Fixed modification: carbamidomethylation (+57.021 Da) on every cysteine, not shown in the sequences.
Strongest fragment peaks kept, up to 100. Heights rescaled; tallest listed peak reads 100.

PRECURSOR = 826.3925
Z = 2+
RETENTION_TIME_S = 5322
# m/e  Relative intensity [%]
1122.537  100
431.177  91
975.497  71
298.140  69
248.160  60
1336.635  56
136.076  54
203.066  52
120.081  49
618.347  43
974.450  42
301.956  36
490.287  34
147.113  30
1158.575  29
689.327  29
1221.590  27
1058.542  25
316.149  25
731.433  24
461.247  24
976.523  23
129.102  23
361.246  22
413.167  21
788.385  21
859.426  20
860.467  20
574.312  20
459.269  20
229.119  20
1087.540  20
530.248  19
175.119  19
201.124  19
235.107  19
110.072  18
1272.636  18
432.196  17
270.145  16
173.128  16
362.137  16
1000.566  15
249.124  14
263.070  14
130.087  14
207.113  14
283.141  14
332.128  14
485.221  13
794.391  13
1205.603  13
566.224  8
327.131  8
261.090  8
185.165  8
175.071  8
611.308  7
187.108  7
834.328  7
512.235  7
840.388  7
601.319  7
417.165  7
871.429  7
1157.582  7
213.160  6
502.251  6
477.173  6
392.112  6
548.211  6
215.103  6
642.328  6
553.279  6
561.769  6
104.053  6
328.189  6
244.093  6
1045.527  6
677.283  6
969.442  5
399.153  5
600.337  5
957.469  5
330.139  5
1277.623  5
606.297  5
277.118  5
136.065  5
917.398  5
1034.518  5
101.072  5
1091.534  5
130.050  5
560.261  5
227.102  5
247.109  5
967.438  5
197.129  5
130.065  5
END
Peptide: DSIDVM(+15.99)DEIQEITK
Match probability: 99%
Other contenders: none close
Elemental formula: C68H114N16O29S
Error: +2.8 ppm
Intensity explained: 57%
Residues whose order the peaks leave open: D1-S2
What each peak is:
y9: 1122.537
b4: 431.177
y8: 975.497
b3-H2O: 298.140
y2: 248.160
y11: 1336.635
b2: 203.066
y5: 618.347
y4: 490.287
y1: 147.113
y10: 1221.590
y9-CH4SO: 1058.542
b3: 316.149
y6: 731.433
y1-H2O: 129.102
y3: 361.246
b4-H2O: 413.167
y7: 860.467
internal-ID: 229.119
b5: 530.248
internal-SI: 201.124
y11-CH4SO: 1272.636
internal-SI-CO: 173.128
internal-DVM(+15.99): 362.137
internal-M(+15.99)D: 263.070
y1-NH3: 130.087
parent-CH4SO^2: 794.391
a2: 175.071
y10^2: 611.308
internal-DV-CO: 187.108
b5-H2O: 512.235
y5-NH3: 601.319
a5: 502.251
internal-M(+15.99)DE: 392.112
internal-DV: 215.103
y9^2: 561.769
immonium M: 104.053
internal-IDV: 328.189
b6: 677.283
y5-H2O: 600.337
immonium Q: 101.072
internal-VM(+15.99): 247.109

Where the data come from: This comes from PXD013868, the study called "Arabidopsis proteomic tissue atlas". Source organism: Arabidopsis thaliana. Experimental condition: strain: Columbia-0; genotype: wild type. Proteolytic enzyme: trypsin. How were the spectra acquired? On Q Exactive HF, using HCD.